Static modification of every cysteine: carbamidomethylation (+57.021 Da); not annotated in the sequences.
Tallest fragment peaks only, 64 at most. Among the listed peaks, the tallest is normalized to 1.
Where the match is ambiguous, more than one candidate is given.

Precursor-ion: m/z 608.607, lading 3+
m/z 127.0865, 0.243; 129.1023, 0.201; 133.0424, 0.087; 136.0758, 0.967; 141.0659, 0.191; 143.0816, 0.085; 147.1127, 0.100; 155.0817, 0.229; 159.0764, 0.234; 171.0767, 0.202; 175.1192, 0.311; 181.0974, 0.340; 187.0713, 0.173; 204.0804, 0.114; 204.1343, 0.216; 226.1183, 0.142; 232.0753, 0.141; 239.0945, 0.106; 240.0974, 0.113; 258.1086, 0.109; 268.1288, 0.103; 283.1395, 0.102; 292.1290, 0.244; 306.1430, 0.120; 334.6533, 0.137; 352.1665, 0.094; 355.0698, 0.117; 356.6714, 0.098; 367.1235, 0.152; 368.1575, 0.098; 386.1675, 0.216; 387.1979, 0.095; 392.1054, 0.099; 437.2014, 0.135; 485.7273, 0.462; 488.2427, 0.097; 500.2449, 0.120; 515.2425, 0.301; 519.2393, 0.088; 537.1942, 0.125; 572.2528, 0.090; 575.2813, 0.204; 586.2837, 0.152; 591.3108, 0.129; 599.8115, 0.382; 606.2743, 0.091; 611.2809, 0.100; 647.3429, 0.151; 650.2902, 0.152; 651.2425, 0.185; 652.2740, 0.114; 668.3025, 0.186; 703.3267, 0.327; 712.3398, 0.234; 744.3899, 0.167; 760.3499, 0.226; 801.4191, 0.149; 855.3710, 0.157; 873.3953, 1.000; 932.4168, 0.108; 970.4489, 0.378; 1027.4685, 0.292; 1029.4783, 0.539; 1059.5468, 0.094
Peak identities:
147.1127  y1
204.1343  y2
519.2393  y5
606.2743  y6
703.3267  y7
352.1665  y7²⁺
760.3499  y8
873.3953  y9
437.2014  y9²⁺
970.4489  y10
485.7273  y10²⁺
1027.4685  y11
187.0713  b2
129.1023  y1-H2O
159.0764  a2
226.1183  int(AGP)
240.0974  int(P[Oxidation]GS-H2O)
258.1086  int(P[Oxidation]GS)
268.1288  int(GPP[Oxidation])
283.1395  int(GPQ)
386.1675  int(P[Oxidation]GSAG)
Putative peptide: GEP[Oxidation]GSAGPQGPP[Oxidation]GPSGEEGK (moderate)
Neutral mass: 1822.799 Da

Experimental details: The material is from Homo sapiens. Sample conditions: material: aortic valve leaflet; extract: 4 M guanidine hydrochloride extract (core matrisome), deglycosylated. The proteins underwent trypsin digestion. Precursors were fragmented using HCD; instrument: Q Exactive HF.